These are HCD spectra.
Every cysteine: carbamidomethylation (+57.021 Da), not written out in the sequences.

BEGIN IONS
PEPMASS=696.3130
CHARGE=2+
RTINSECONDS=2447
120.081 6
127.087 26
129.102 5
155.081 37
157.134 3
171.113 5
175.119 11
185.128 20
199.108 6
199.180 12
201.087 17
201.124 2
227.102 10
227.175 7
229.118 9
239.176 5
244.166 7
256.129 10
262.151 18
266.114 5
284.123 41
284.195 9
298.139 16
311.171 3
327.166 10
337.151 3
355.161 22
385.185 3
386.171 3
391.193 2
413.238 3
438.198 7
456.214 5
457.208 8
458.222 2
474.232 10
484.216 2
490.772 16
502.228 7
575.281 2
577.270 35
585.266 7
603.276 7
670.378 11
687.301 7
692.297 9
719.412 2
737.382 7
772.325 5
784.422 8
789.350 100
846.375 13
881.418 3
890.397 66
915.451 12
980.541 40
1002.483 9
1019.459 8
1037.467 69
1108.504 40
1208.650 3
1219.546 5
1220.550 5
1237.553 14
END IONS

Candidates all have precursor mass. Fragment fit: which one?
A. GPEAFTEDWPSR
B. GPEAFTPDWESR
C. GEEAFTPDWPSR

B; GPEAFTPDWESR. The b and y ions that match come to 12 for A, 15 for B and 3 for C.

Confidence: 0.99
Ions assigned: 120.081 -> immonium F, 127.087 -> a2, 155.081 -> b2, 171.113 -> TP-CO internal, 175.119 -> y1, 199.108 -> TP internal, 201.087 -> EA internal, 227.102 -> PE internal, 256.129 -> a3, 262.151 -> y2, 266.114 -> b3-H2O, 284.123 -> b3, 298.139 -> PEA internal, 327.166 -> a4, 337.151 -> b4-H2O, 355.161 -> b4, 386.171 -> y6-H2O++, 391.193 -> y3, 474.232 -> a5, 484.216 -> b5-H2O, 502.228 -> b5, 575.281 -> a6, 577.270 -> y4, 585.266 -> b6-H2O, 603.276 -> b6, 687.301 -> prec-H2O++, 692.297 -> y5, 772.325 -> y6-NH3, 789.350 -> y6, 890.397 -> y7, 1019.459 -> y8-H2O, 1037.467 -> y8, 1108.504 -> y9, 1219.546 -> y10-H2O, 1220.550 -> y10-H2O iso1, 1237.553 -> y10